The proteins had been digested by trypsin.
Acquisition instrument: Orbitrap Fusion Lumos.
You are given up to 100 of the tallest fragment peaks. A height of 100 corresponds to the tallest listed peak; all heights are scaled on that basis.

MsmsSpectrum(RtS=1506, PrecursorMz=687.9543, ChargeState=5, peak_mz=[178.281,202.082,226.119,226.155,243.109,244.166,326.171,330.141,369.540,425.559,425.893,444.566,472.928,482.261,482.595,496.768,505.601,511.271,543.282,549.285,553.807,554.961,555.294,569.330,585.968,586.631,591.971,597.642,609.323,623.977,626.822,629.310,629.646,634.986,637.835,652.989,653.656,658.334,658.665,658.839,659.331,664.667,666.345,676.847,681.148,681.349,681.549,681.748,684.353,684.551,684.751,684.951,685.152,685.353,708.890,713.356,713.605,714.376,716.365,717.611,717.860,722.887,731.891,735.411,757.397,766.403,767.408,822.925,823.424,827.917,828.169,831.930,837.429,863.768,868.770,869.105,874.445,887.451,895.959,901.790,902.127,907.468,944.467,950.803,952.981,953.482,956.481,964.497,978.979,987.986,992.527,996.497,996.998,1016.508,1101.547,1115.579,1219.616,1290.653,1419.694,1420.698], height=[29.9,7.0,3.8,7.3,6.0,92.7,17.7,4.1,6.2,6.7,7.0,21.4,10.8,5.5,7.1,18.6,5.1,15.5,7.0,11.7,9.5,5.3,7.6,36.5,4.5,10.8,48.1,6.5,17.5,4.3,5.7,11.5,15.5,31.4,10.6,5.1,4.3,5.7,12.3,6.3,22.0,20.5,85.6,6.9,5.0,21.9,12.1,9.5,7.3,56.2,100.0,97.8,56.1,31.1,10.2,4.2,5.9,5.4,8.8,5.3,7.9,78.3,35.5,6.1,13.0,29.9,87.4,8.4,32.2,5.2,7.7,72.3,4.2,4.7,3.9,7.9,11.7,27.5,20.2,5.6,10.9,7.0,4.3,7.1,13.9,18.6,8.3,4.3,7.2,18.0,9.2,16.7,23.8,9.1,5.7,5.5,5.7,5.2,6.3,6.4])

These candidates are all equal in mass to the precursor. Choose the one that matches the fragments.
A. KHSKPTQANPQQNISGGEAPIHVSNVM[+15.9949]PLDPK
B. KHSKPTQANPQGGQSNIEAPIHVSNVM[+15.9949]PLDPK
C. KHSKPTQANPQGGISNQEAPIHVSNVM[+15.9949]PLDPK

C fits best. How many b and y ions does each candidate match? 21 for A, 25 for B and 36 for C.

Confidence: 0.99
Ion assignments: 202.082: int(SN), 226.119: int(PQ), 226.155: y2-H2O, 243.109: int(NQ), 244.166: y2, 326.171: int(PLD), 330.141: int(SNQ), 425.559: b12³⁺, 425.893: b12³⁺+i, 444.566: b13³⁺, 482.261: b14³⁺, 482.595: b14³⁺+i, 496.768: b9²⁺, 511.271: b15³⁺, 549.285: b16³⁺, 554.961: y15³⁺, 555.294: y15³⁺+i, 569.330: y5, 591.971: b17³⁺, 597.642: y16³⁺, 609.323: b11²⁺, 626.822: y11²⁺, 634.986: b18³⁺, 637.835: b12²⁺, 658.665: b19³⁺, 664.667: y18³⁺, 666.345: b13²⁺, 684.353: prec-H2O⁵⁺, 684.551: prec-NH3⁵⁺, 684.751: prec-NH3⁵⁺+i, 684.951: prec-NH3⁵⁺+2i, 685.152: prec-NH3⁵⁺+3i, 714.376: b14-NH3²⁺, 716.365: y6, 722.887: b14²⁺, 731.891: y13²⁺, 735.411: y14-CH4SO²⁺, 757.397: b15-H2O²⁺, 766.403: b15²⁺, 767.408: y14²⁺, 822.925: y15-H2O²⁺, 823.424: b16²⁺, 831.930: y15²⁺, 874.445: b25³⁺, 887.451: b17²⁺, 895.959: y16²⁺, 907.468: b26³⁺, 944.467: y17-NH3²⁺, 952.981: y17²⁺, 953.482: y27³⁺, 956.481: b27³⁺, 964.497: y18-CH4SO²⁺, 978.979: b19-NH3²⁺, 987.986: y18-NH3²⁺, 992.527: b9, 996.497: y18²⁺, 996.998: y18²⁺+i, 1016.508: y9, 1101.547: y21-NH3²⁺, 1115.579: y10, 1420.698: y27-H2O²⁺